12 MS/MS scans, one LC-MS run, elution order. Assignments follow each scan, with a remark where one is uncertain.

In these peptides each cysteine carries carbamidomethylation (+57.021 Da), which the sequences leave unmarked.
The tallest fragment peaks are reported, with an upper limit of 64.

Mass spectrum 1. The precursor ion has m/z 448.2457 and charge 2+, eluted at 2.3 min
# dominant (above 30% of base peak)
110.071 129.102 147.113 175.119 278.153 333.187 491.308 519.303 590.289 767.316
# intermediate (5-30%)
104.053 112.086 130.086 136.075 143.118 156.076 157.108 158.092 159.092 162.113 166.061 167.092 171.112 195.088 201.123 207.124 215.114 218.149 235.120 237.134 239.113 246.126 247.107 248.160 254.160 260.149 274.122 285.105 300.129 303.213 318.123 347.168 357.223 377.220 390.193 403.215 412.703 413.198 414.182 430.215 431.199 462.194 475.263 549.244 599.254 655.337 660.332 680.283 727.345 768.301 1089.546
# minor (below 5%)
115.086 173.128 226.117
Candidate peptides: unidentified

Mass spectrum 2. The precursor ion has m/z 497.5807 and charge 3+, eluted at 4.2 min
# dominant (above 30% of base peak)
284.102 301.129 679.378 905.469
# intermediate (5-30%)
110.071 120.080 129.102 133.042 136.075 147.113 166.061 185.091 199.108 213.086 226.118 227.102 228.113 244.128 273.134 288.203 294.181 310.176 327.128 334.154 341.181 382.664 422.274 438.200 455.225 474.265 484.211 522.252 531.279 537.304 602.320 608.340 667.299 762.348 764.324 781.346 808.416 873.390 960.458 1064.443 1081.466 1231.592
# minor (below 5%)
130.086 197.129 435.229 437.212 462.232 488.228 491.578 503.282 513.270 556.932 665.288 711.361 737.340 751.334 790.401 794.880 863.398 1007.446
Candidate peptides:
- KESSVPTCQGELR, 90%
Molecular formula: C60H103N19O23S | Error: +0.5 ppm | Cleavages seen: 6 of 12
What each peak is: 288.203 (y2), 474.265 (y4), 602.320 (y5), 762.348 (y6), 863.398 (y7), 960.458 (y8), 531.279 (b5), 513.270 (b5-H2O), 711.361 (b7-H2O), 503.282 (a5), 491.578 (precursor-H2O^3), 133.042 (immonium C(cam))

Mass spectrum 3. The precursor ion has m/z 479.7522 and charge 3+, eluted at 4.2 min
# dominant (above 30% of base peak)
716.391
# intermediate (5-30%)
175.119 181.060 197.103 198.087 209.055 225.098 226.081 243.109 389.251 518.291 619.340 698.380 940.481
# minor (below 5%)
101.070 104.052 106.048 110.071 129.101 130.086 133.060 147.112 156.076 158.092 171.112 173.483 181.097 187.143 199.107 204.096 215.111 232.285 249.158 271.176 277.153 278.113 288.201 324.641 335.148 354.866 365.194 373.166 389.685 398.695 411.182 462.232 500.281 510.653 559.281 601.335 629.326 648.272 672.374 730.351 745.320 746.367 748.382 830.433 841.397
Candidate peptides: no peptide assigned
A peptide near this m/z would explain some peaks: QNPTETLR (2+, m/z 479.75): 175.119 (y1), 243.109 (b2), 288.201 (y2), 389.251 (y3), 518.291 (y4), 619.340 (y5), 716.391 (y6), 830.433 (y7)

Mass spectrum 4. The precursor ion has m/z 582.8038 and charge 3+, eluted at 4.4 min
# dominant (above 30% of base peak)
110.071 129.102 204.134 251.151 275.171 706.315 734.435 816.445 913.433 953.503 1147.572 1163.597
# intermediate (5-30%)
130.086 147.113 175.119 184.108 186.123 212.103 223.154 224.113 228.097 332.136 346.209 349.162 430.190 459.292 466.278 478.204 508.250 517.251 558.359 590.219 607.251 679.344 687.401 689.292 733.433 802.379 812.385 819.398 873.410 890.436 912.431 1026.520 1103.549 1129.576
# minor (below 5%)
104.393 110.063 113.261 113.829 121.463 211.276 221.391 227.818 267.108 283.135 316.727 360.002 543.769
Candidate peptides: unassigned

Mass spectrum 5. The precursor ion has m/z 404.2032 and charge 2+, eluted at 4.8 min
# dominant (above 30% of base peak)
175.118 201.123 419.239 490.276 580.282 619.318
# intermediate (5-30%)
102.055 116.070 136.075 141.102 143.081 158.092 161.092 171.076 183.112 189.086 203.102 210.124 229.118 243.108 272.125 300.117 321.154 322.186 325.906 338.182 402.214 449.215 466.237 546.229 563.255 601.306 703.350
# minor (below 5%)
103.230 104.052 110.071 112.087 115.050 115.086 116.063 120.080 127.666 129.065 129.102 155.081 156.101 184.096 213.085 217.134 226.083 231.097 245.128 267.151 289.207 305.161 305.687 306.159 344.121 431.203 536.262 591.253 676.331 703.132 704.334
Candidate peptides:
- STEAPFR, 90%
Molecular formula: C35H54N10O12 | Error: -0.5 ppm | Cleavages seen: 5 of 6
What each peak is: 175.118 (y1), 322.186 (y2), 419.239 (y3), 490.276 (y4), 619.318 (y5), 189.086 (b2), 158.092 (y1-NH3), 305.161 (y2-NH3), 402.214 (y3-NH3), 601.306 (y5-H2O), 171.076 (b2-H2O), 300.117 (b3-H2O), 161.092 (a2), 203.102 (internal TE-CO), 213.085 (internal TE-H2O), 217.134 (internal PF-CO), 231.097 (internal TE), 245.128 (internal PF), 102.055 (immonium E), 112.087 (immonium R-NH3), 120.080 (immonium F)

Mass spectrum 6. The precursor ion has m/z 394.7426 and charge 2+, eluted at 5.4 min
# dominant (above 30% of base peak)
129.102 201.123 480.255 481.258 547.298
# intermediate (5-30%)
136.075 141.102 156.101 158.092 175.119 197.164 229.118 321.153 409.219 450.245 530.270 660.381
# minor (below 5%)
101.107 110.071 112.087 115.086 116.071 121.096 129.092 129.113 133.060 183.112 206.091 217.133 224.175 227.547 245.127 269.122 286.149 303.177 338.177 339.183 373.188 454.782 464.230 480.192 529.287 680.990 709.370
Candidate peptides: no peptide assigned

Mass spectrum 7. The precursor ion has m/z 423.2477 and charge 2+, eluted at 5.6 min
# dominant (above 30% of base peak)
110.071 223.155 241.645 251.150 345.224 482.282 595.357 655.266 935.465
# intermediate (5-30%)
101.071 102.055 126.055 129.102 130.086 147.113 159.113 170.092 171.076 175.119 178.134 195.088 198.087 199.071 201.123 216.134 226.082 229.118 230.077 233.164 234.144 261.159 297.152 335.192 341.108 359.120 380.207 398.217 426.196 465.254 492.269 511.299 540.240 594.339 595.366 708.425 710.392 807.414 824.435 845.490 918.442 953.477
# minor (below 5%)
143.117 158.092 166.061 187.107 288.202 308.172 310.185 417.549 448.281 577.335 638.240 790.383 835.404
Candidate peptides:
- HLFLTSK, 90%
Molecular formula: C40H64N10O10 | Error: +0.2 ppm | Cleavages seen: 6 of 6
What each peak is: 147.113 (y1), 234.144 (y2), 335.192 (y3), 448.281 (y4), 708.425 (y6), 251.150 (b2), 398.217 (b3), 511.299 (b4), 129.102 (y1-H2O), 130.086 (y1-NH3), 216.134 (y2-H2O), 577.335 (y5-H2O), 380.207 (b3-H2O), 594.339 (b5-H2O), 223.155 (a2), 845.490 (precursor), 110.071 (immonium H)

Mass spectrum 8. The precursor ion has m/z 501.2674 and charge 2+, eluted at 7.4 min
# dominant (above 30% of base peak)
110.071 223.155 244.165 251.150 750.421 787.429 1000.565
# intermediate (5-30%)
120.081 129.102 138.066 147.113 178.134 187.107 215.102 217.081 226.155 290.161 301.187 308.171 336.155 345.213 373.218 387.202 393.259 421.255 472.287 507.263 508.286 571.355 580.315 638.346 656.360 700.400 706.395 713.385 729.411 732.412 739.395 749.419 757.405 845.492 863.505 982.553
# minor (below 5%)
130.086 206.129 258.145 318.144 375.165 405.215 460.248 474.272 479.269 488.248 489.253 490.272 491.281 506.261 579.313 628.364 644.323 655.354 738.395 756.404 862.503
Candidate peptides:
- DVSEVVTPR, 80%
What each peak is: 373.218 (y3), 472.287 (y4), 571.355 (y5), 700.400 (y6), 787.429 (y7), 215.102 (b2), 187.107 (a2)

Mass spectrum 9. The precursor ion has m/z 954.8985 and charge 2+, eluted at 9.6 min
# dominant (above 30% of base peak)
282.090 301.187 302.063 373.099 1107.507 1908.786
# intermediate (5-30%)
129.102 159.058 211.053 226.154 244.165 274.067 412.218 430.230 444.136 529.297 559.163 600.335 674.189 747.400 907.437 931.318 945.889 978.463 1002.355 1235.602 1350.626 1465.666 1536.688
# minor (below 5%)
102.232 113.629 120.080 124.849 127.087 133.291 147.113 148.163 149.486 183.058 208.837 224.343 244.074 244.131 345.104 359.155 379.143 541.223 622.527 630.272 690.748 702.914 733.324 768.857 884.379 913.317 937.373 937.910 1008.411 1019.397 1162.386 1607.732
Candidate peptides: no peptide assigned

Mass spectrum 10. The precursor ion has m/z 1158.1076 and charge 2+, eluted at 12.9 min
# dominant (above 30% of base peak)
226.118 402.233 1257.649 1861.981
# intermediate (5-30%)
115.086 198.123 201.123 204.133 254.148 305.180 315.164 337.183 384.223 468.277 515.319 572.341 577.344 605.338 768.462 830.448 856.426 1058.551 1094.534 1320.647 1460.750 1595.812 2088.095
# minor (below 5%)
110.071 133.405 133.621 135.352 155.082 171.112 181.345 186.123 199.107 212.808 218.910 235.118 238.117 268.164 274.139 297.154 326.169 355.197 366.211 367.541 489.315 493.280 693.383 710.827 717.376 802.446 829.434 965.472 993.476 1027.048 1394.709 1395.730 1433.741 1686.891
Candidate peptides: no reliable match

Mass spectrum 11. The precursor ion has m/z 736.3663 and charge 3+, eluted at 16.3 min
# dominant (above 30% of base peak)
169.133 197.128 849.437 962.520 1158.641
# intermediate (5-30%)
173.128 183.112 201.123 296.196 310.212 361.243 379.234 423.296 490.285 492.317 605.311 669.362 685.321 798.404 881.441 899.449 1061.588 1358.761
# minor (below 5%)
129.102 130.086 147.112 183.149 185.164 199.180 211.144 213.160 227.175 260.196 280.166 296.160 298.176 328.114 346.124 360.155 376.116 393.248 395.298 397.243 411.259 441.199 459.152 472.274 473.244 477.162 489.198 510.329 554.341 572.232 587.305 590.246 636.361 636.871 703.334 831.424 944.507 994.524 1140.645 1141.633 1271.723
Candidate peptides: none found

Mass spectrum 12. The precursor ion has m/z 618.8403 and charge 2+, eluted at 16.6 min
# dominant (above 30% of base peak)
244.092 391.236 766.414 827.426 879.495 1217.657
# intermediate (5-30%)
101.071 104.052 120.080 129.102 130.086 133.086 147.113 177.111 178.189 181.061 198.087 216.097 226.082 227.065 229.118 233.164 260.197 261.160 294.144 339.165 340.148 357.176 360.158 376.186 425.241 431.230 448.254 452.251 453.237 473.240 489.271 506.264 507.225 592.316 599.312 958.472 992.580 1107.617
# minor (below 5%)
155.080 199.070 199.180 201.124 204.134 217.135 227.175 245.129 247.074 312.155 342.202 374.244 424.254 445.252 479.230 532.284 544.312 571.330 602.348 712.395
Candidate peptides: no reliable match

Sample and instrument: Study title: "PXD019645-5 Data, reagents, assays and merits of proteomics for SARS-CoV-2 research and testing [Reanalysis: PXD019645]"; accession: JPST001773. Proteolysis was carried out with trypsin. Measurements were performed with Orbitrap Fusion Lumos as the instrument.